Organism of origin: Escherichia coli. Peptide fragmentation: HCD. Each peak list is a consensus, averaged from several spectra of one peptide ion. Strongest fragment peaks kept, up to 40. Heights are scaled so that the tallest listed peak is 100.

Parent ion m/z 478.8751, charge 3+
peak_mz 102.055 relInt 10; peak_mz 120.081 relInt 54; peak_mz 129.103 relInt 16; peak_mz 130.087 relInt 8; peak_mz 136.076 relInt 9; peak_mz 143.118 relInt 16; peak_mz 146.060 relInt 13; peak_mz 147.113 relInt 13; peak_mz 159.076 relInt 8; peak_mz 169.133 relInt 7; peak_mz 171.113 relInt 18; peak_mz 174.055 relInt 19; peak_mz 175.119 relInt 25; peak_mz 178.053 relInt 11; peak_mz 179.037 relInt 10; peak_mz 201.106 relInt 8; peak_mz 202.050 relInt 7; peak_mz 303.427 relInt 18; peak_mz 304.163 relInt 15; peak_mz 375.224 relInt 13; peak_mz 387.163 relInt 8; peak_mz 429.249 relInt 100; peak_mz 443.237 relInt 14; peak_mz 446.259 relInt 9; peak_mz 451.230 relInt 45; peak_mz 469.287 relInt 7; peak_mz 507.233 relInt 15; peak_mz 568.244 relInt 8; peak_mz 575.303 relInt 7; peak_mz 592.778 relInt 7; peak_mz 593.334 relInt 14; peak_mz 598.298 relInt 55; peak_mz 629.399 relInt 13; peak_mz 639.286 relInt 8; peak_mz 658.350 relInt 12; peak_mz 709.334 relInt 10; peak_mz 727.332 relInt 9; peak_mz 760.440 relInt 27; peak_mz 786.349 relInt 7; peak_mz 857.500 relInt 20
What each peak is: y(1) +R (175.119), y(2) +E (304.163), y(3) +F (451.230), y(4) +F (598.298), y(5) +E (727.332), y(5)-H2O (709.334), a(2) (159.076), imm. E (102.055), imm. F (120.081)
Likeliest peptide: GERM[Oxidation]W[Dioxidation]EFFER (confident, 99%)
PTMs: oxidation on M4 and dioxidation on W5
Explained intensity: 33%
Protein: Large ribosomal subunit protein uL5 (rplE, P62399)
Position in protein: 93-102
Organism: Escherichia coli